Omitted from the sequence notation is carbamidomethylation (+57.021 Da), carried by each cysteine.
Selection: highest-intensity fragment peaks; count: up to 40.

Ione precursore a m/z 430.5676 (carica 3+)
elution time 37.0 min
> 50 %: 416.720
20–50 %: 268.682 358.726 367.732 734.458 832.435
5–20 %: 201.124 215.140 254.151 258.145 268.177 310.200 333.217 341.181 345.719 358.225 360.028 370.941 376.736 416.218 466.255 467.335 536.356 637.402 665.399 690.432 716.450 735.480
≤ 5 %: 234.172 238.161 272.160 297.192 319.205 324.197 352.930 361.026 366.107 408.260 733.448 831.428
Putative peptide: SGLTVPTS(+79.97)PK(+4.03)GR(+6.02), secure, 99%
Elemental formula: C45[13C]6H87[2H]4N16O20P
Precursor mass error: +1.9 ppm
Measured neutral mass: 1288.681 Da
Stretches of unproven order: S1-L3, P6-S8, P9-K10, G11-R12
Annotated peaks:
mz,ion
238.16,y2
467.34,y4
234.17,y4(2+)
832.44,y7
416.72,y7(2+)
466.26,y8(2+)
258.15,b3
536.36,y5-H3PO4
268.68,y5-H3PO4(2+)
637.40,y6-H3PO4
319.21,y6-H3PO4(2+)
734.46,y7-H3PO4
367.73,y7-H3PO4(2+)
341.18,b4-H2O
201.12,int. TV
215.14,int. LT
254.15,int. GLT-H2O
272.16,int. GLT
366.11,int. PTS(+79.97)

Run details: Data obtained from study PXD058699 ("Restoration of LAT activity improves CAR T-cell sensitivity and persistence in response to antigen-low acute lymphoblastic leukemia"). This sample is of Homo sapiens origin. The sample: strain: Jurkat (CD22BBz CAR clone) co-incubated with NALM6; material: cells; time: 15 min co-incubation; extract: phosphopeptides (TiO2 and Fe-NTA enrichment); fraction: high pH fraction 6. The proteins underwent trypsin digestion. Setup: Q Exactive HF-X, HCD.